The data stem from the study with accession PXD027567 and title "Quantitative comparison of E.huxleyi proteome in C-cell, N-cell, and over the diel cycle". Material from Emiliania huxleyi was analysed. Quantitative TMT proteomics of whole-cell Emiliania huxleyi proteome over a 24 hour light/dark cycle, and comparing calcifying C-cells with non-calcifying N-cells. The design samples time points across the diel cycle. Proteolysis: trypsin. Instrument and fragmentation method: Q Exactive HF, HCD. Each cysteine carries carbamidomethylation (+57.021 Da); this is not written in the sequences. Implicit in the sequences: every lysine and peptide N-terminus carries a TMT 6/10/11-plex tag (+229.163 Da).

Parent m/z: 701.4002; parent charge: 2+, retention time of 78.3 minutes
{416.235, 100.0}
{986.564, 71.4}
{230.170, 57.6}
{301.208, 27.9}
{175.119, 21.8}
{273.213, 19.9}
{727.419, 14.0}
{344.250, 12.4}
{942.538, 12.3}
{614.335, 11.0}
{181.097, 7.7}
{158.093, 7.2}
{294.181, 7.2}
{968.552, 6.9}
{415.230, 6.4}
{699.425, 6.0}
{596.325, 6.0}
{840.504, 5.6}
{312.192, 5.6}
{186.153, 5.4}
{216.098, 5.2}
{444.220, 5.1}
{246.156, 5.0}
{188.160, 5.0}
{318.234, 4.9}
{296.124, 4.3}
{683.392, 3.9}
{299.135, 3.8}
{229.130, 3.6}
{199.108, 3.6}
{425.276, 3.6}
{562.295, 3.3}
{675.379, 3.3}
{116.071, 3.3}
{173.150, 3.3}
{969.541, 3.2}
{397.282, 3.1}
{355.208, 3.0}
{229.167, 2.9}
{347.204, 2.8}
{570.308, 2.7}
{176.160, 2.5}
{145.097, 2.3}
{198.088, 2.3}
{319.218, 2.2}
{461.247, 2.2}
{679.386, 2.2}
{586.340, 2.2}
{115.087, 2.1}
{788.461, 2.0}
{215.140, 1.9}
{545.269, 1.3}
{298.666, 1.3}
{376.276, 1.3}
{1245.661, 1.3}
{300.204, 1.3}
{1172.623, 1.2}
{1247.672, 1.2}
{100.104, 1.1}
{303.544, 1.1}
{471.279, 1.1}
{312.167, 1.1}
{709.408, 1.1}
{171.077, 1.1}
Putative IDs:
* ADPTIITNTAR | very high
Precursor error: +2.3 ppm
Measured neutral mass: 1400.786 Da
Fragment assignments: y1-NH3 at 158.093 | y1 at 175.119 | PT-H2O internal at 181.097 | TN-H2O internal at 198.088 | PT internal at 199.108 | TI internal at 215.140 | TN internal at 216.098 | y2-NH3 at 229.130 | whole tag at 230.170 | y2 at 246.156 | a1 at 273.213 | PTI-H2O internal at 294.181 | b1 at 301.208 | PTI internal at 312.192 | y3 at 347.204 | b2 at 416.235 | PTII internal at 425.276 | y4-NH3 at 444.220 | y4 at 461.247 | y5-NH3 at 545.269 | y5 at 562.295 | a4 at 586.340 | b4-H2O at 596.325 | b4 at 614.335 | y6 at 675.379 | a5 at 699.425 | b5-H2O at 709.408 | b5 at 727.419 | y7 at 788.461 | b6 at 840.504 | y9-H2O at 968.552 | y9-NH3 at 969.541 | y9 at 986.564